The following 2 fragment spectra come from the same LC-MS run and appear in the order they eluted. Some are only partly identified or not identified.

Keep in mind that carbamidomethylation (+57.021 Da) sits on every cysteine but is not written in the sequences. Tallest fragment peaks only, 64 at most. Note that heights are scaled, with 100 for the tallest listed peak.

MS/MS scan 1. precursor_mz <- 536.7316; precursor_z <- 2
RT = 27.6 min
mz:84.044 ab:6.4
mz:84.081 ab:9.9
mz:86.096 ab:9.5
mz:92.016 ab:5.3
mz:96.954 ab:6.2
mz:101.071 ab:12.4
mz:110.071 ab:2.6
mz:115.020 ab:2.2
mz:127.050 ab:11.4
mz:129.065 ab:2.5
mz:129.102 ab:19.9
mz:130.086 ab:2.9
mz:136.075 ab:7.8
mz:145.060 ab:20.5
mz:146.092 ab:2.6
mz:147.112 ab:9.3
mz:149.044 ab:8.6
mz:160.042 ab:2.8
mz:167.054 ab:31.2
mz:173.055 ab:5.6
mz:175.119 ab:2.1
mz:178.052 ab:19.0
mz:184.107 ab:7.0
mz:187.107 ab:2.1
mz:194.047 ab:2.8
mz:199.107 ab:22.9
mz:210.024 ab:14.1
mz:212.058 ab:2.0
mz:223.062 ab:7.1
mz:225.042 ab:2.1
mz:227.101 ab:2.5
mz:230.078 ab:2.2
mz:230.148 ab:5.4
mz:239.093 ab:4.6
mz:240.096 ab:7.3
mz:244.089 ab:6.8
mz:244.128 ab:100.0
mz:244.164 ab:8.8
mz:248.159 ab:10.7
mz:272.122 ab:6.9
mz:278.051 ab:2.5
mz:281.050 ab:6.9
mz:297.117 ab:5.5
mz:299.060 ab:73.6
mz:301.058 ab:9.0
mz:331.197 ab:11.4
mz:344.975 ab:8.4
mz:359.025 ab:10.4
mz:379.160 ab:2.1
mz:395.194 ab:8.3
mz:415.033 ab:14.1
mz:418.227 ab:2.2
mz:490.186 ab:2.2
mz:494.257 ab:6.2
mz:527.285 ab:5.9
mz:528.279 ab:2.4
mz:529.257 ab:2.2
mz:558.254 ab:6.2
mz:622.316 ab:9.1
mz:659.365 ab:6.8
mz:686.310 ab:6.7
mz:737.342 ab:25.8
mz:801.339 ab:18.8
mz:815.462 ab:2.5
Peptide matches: no confident match
Observed mass: 1071.449 Da

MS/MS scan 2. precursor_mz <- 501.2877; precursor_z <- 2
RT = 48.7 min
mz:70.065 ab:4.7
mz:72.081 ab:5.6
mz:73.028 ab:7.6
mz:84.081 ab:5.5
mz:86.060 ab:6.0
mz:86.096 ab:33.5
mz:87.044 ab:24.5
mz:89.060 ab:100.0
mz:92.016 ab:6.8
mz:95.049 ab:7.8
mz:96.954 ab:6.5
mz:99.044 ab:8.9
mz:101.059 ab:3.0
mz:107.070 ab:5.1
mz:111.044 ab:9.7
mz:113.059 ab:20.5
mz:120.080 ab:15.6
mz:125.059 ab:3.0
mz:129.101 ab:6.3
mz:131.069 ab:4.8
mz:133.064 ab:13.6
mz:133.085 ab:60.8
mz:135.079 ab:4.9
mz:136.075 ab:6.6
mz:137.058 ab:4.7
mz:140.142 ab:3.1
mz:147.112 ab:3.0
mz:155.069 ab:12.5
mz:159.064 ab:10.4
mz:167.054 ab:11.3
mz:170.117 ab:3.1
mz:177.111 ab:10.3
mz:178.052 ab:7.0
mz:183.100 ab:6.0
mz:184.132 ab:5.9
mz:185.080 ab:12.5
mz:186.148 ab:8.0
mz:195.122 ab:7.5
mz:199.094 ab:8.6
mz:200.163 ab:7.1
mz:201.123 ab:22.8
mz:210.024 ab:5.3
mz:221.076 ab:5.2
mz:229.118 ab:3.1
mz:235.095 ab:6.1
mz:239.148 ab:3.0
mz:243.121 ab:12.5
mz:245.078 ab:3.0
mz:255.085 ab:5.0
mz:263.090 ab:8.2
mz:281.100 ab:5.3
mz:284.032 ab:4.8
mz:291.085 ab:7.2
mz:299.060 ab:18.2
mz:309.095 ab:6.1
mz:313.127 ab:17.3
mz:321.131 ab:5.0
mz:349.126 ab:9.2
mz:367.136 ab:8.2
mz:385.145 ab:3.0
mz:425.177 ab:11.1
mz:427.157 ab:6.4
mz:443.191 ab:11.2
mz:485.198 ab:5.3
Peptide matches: no confident match
Observed mass: 1000.561 Da

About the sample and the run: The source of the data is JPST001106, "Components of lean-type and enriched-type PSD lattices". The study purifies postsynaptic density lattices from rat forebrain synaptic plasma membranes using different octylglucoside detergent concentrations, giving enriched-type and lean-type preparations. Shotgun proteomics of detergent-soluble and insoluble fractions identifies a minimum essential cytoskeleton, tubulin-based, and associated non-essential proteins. The sample: organism: Rattus norvegicus. The peptides result from digestion with trypsin. Instrument: Q Exactive (fragmentation by HCD).